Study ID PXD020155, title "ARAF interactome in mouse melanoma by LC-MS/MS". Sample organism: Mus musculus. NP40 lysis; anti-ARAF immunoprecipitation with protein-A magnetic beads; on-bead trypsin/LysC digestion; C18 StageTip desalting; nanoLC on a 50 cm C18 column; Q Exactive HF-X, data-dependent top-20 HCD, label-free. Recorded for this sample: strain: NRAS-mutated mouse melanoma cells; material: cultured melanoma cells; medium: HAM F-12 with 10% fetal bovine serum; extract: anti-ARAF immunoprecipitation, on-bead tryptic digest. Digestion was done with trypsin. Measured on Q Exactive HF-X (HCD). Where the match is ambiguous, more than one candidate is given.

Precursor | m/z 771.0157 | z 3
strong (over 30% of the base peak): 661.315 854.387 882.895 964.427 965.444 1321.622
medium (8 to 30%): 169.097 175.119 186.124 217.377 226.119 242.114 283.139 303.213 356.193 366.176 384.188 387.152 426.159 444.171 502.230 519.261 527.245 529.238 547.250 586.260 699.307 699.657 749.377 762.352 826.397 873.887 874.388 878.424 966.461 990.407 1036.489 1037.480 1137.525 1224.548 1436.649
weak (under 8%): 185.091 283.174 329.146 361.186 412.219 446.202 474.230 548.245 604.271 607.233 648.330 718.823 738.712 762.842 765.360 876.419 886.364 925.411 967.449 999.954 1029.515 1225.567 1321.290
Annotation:
ion	m/z
int(PA)	169.097
y1	175.119
int(PS)	185.091
int(GPA)	226.119
int(GPS)	242.114
int(GGPA)	283.139
y2	303.213
int(GPSS)	329.146
a5	356.193
b5-H2O	366.176
b5	384.188
int(PSSD)	387.152
y8-H2O++	474.230
b6-H2O	529.238
b6	547.250
b7-H2O	586.260
b7	604.271
y5	648.330
y12++	661.315
y13++	718.823
y6	749.377
y16++	854.387
y17-H2O++	873.887
y17-NH3++	874.388
y7	878.424
y17++	882.895
y18++	964.427
y8	965.444
b11	990.407
y19++	999.954
y9	1036.489
y10	1137.525
y12	1321.622
y13	1436.649
Potential peptides:
- TGGPAYGPSSDPSTASETESEKR 0.99
Formula: C94H147N27O41
Monoisotopic mass: 2310.0248 Da
Precursor mass error: +0.2 ppm
Bonds covered: 14 of 22
From protein: RNA-binding protein FXR2 (Fxr2, Q9WVR4)
Location: 440-462